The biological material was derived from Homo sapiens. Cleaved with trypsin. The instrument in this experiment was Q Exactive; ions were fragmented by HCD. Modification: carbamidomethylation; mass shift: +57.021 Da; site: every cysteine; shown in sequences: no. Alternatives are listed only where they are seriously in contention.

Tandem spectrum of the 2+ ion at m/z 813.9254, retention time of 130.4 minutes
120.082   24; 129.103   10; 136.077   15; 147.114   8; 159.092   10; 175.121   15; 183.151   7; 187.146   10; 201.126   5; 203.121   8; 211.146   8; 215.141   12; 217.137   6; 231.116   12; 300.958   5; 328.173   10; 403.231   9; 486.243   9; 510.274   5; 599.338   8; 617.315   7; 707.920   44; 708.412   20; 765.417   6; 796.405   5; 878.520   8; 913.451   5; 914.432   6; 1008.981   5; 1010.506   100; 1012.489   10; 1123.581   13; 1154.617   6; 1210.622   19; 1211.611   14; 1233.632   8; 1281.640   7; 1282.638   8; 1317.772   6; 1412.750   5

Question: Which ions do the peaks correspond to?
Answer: 175.12 [y1 +R], 403.23 [y3 +VE], 913.45 [y7], 1010.51 [y8 +P], 1123.58 [y9 +L], 1210.62 [y10 +S], 1281.64 [y11 +A], 215.14 [b2 +LT], 328.17 [b3-H2O], 486.24 [b5-H2O], 599.34 [b6-H2O], 187.15 [a2], 183.15 [LP-CO internal], 201.13 [SL internal], 211.15 [LP internal], 120.08 [imm. F], 1282.64 [y11 isotope]

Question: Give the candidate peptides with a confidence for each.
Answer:
1) LTMASLPFTFDVER, confident, 99%

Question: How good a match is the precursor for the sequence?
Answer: The deviation from the calculated m/z of 813.9134 is +14.7 ppm.

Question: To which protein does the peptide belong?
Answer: 5'-3' exoribonuclease 2 (XRN2, Q9H0D6), residues 317 to 330.

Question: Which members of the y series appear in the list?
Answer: y1, y3, y7, y8, y9, y10 and y11.